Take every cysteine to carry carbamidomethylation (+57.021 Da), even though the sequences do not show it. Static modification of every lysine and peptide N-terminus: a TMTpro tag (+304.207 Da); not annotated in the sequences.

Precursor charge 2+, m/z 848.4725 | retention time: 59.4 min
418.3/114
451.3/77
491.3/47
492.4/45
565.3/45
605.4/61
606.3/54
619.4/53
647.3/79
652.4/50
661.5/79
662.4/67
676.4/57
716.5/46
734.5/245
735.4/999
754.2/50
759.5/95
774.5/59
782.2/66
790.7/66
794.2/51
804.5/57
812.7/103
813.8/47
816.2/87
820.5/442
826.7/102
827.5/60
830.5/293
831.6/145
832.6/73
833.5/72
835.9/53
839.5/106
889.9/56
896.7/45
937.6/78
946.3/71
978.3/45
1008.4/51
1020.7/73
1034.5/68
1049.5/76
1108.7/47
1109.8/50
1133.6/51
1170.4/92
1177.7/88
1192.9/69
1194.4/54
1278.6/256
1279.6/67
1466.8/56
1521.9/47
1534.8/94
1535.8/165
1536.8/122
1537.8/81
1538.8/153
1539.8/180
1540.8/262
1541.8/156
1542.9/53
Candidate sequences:
1. LTGAGCGVLSSTLR: 0.80
2. something else: 0.20
Observed mass: 1694.930 Da
Identified fragments:
418.3/114 <b1>
451.3/77 <?>
491.3/47 <a2>
492.4/45 <?>
565.3/45 <?>
605.4/61 <?>
606.3/54 <?>
619.4/53 <a4>
647.3/79 <b4>
652.4/50 <?>
661.5/79 <?>
662.4/67 <?>
676.4/57 <?>
716.5/46 <?>
734.5/245 <?>
735.4/999 <?>
754.2/50 <?>
759.5/95 <?>
774.5/59 <?>
782.2/66 <?>
790.7/66 <?>
794.2/51 <?>
804.5/57 <?>
812.7/103 <?>
813.8/47 <?>
816.2/87 <?>
820.5/442 <?>
826.7/102 <?>
827.5/60 <?>
830.5/293 <?>
831.6/145 <?>
832.6/73 <?>
833.5/72 <?>
835.9/53 <?>
839.5/106 <precursor-H2O^2>
889.9/56 <?>
896.7/45 <?>
937.6/78 <?>
946.3/71 <?>
978.3/45 <?>
1008.4/51 <?>
1020.7/73 <b8>
1034.5/68 <?>
1049.5/76 <y10>
1108.7/47 <?>
1109.8/50 <?>
1133.6/51 <b9>
1170.4/92 <?>
1177.7/88 <y12>
1192.9/69 <?>
1194.4/54 <?>
1278.6/256 <y13>
1279.6/67 <y13 M+1>
1466.8/56 <?>
1521.9/47 <b13>
1534.8/94 <?>
1535.8/165 <?>
1536.8/122 <?>
1537.8/81 <?>
1538.8/153 <?>
1539.8/180 <?>
1540.8/262 <?>
1541.8/156 <?>
1542.9/53 <?>

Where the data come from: Sampled organism(s): Homo sapiens. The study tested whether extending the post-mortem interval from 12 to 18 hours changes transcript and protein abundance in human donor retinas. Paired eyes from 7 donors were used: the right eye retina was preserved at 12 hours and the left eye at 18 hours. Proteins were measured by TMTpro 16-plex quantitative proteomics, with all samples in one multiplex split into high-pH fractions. Conditions of this sample: material: retina (macular punch inferior to fovea); mixed in multiplex: post-mortem interval 12 h and 18 h, 7 donors; fraction: high pH fraction 29% acetonitrile. Digestion was done with trypsin. Spectra from Orbitrap Eclipse, fragmentation method CID. Fragments were measured at unit resolution, so match them within 0.5 m/z.